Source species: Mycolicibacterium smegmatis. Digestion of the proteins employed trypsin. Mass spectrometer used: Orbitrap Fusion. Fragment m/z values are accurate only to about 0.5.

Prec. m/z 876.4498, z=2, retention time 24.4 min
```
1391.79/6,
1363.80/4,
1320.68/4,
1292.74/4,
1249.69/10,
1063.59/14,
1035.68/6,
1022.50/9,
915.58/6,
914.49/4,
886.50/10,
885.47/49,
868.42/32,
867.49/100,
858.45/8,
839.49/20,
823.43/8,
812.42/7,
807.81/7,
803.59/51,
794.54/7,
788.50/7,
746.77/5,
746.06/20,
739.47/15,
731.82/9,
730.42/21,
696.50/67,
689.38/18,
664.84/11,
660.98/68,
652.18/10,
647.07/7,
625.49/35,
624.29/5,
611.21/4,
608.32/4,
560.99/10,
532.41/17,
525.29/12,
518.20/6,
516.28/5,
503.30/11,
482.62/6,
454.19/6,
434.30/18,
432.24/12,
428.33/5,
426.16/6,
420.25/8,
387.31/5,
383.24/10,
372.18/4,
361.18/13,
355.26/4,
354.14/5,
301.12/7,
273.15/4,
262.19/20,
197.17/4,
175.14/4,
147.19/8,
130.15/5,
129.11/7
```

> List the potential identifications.
RTEETLHPVGEAAVDK
P(correct): 99%

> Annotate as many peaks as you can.
147.19 = y1 | 262.19 = y2 | 361.18 = y3 | 432.24 = y4 | 503.30 = y5 | 689.38 = y7 | 788.50 = y8 | 885.47 = y9 | 1022.50 = y10 | 387.31 = b3 | 516.28 = b4 | 730.42 = b6 | 1063.59 = b9 | 532.41 = b9^2+ | 560.99 = b10^2+ | 1249.69 = b11 | 625.49 = b11^2+ | 1320.68 = b12 | 660.98 = b12^2+ | 1391.79 = b13 | 696.50 = b13^2+ | 746.06 = b14^2+ | 803.59 = b15^2+ | 434.30 = y9-H2O^2+ | 839.49 = a7 | 1035.68 = a9 | 1292.74 = a12 | 1363.80 = a13 | 886.50 = y9 iso1

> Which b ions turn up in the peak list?
b3, b4, b6, b9, b10, b11, b12, b13, b14 and b15.

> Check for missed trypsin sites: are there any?
1, C-terminal to R1.

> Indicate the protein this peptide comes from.
Propionyl-CoA carboxylase beta chain (MSMEG_1813, A0QTE7), residues 28 to 43.